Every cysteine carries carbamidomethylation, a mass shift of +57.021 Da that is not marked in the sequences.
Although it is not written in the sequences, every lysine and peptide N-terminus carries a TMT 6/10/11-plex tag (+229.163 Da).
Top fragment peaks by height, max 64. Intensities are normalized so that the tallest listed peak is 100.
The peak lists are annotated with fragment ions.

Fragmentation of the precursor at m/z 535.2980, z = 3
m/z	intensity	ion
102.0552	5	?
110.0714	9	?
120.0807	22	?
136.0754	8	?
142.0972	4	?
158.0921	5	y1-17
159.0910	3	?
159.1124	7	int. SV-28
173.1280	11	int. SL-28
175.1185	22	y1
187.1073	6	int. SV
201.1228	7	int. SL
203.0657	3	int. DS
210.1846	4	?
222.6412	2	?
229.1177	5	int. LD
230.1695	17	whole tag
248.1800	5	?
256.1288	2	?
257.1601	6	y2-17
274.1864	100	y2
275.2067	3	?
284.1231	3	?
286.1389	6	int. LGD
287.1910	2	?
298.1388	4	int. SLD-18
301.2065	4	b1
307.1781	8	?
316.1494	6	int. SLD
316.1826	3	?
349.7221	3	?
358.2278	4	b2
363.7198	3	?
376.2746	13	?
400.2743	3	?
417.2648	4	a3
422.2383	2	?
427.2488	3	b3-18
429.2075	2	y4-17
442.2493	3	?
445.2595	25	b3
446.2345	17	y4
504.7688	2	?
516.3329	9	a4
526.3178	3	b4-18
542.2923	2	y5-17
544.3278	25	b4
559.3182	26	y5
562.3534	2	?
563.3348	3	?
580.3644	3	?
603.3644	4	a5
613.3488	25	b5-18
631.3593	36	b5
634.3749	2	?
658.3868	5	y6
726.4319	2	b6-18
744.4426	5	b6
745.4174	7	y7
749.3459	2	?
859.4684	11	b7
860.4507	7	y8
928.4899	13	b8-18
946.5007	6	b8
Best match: AGSVSLDSVLGDVR
Certainty: 99%
Modifications: only the fixed ones | Chemical formula: C65[13C]4H119N18[15N]O24 | Theoretical neutral mass: 1602.8780 Da | Cleavages seen: 12 of 13 | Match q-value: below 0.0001 | From protein: Formin-like protein 1 (Fmnl1, Q9JL26) | Location: 902-915 | Observed mass: 1602.872 Da | Residues the ladder does not order: G11-D12

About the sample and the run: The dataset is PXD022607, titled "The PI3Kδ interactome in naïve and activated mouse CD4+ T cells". This one is from Mus musculus. The sample: material: CD4+ T cell blasts; extract: streptavidin affinity purification; mixed: p110δ-AviTag vs control pull-down, unstimulated vs TCR-stimulated. The proteins had been digested by trypsin. Mass spectrometer Q Exactive Plus, fragmentation HCD.